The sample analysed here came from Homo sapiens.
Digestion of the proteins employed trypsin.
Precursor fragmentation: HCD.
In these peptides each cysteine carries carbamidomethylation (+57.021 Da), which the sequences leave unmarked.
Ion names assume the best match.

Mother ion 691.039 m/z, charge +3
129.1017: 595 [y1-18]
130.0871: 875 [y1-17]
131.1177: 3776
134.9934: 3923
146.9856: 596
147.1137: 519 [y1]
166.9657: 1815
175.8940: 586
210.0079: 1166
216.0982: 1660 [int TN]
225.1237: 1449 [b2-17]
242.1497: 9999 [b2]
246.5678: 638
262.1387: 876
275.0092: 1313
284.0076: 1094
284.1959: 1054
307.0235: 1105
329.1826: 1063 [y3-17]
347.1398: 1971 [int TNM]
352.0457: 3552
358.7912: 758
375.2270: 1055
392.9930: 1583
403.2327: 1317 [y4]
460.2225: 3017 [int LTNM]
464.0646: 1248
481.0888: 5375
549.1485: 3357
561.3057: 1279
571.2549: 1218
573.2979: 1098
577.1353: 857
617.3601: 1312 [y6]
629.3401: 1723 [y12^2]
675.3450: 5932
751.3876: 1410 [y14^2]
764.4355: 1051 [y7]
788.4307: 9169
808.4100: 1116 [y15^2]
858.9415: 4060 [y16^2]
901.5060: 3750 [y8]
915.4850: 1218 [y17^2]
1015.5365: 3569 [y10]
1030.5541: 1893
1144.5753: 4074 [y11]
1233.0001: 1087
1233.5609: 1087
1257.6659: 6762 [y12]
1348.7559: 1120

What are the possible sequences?
LQLTNMIIEGGHFTLGAQK (secure, 99%)

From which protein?
Chromodomain-helicase-DNA-binding protein 1-like (CHD1L, Q86WJ1), residues 487 to 505.

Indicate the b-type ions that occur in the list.
b2.

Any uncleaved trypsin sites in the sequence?
No.